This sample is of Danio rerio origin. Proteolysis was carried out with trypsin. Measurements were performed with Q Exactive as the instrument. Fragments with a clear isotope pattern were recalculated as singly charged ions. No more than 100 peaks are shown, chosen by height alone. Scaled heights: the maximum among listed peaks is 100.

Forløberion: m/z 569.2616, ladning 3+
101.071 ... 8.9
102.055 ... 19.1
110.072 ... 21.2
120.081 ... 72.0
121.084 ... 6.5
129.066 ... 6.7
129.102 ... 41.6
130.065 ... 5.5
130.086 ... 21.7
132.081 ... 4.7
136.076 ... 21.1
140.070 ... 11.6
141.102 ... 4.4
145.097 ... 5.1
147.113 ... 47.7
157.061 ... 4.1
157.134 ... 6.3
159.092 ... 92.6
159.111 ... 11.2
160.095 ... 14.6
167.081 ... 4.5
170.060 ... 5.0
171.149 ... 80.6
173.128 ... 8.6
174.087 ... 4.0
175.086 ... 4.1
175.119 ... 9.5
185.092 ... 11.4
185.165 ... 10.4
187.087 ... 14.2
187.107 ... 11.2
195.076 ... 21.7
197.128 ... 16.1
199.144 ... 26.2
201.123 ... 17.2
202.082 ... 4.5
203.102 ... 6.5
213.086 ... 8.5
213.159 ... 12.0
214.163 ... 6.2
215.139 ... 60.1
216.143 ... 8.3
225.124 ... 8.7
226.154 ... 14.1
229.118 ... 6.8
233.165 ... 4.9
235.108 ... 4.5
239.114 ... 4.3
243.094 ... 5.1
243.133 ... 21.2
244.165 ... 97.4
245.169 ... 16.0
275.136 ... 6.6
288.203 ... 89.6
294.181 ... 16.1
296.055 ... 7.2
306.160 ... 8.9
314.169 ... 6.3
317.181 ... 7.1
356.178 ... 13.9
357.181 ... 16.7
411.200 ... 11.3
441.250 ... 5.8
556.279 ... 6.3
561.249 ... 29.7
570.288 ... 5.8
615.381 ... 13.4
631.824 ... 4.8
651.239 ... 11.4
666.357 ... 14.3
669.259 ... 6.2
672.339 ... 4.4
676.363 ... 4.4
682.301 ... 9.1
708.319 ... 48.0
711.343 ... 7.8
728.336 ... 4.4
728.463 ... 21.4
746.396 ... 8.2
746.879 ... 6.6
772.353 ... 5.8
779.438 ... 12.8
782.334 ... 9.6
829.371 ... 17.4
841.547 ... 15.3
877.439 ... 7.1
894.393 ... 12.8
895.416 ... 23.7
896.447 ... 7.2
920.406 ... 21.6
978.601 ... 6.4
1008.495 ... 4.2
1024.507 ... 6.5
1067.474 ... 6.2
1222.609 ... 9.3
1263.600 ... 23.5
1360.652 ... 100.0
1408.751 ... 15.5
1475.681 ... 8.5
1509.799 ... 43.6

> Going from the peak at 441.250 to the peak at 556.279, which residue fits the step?
The gap is 115.029, which matches aspartate (D), residue mass 115.027.

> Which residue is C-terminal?
Lysine, K.

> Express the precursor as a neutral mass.
First m/z − 1.00728, then × 3: 1704.763 Da.

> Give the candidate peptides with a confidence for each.
ETDPFRTSSEDFFK (prob. 0.99)

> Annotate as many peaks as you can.
1360.652: y11; 120.081: F immonium; 147.113: y1; 129.102: y1-H2O; 1263.600: y10; 130.086: y1-NH3; 102.055: a1; 294.181: y2; 213.086: b2-H2O; 1475.681: y12; 121.084: F immonium 13C; 203.102: a2; 556.279: y4; 772.353: y6; 441.250: y3; 728.336: b6-H2O